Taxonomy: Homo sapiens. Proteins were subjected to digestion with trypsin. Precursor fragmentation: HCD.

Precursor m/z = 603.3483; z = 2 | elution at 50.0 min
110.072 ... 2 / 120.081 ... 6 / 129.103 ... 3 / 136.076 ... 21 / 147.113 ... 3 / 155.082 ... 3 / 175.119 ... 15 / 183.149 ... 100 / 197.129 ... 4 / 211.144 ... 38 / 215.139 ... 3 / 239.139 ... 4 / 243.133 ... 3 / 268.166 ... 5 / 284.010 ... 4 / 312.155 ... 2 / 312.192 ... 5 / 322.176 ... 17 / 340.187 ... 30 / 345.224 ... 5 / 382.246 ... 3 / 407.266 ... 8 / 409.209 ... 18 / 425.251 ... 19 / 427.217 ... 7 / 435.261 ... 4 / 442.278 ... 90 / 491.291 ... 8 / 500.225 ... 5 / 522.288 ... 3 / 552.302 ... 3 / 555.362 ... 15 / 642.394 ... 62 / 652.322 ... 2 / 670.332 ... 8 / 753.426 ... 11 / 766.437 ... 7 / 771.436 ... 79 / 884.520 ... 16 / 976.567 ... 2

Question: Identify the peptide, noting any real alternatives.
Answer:
#1 [-17.0265]-QIPIESIPGIR (prob. 0.99)

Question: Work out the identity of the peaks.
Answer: 155.082: int. PG; 175.119: y1; 183.149: int. IP-CO; 197.129: a2; 211.144: int. IP; 215.139: int. IE-CO; 243.133: int. IE; 268.166: int. IPG; 322.176: b3; 340.187: int. PIE; 345.224: y3; 407.266: a4; 425.251: y4-NH3; 427.217: int. PIES; 435.261: b4; 442.278: y4; 491.291: y9++; 555.362: y5; 642.394: y6; 753.426: y7-H2O; 771.436: y7; 884.520: y8

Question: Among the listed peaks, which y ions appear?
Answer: y1, y3, y4, y5, y6, y7, y8 and y9.

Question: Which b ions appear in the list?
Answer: b3 and b4.

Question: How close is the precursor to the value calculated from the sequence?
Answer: Calc. m/z 603.3481, error +0.4 ppm.

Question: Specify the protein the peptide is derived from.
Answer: Histone acetyltransferase KAT2B (KAT2B, Q92831), residues 697 to 707.